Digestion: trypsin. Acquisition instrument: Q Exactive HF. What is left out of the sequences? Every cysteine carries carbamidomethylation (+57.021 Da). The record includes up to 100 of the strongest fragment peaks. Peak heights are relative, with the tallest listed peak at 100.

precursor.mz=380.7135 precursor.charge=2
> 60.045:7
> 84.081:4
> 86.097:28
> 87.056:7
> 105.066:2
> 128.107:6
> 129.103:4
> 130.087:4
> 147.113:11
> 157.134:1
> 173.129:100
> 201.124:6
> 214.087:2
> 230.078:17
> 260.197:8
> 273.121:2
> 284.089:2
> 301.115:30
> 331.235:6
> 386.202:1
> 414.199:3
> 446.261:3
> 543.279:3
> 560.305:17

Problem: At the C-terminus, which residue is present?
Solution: K = lysine.

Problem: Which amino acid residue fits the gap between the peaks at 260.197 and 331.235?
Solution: The gap is 71.038, which matches alanine (A), residue mass 71.037.

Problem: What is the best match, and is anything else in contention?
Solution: SINDAIK
Probability correct: 0.98

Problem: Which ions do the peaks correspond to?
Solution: 60.045 (a1), 84.081 (imm(K-NH3)), 86.097 (imm(L/I)), 87.056 (imm(N)), 129.103 (y1-H2O), 130.087 (y1-NH3), 147.113 (y1), 173.129 (a2), 201.124 (b2), 230.078 (internal ND), 260.197 (y2), 301.115 (internal NDA), 331.235 (y3), 414.199 (internal INDA), 446.261 (y4), 543.279 (y5-NH3), 560.305 (y5)

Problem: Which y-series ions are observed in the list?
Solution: y1, y2, y3, y4 and y5.

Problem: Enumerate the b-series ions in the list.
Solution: b2.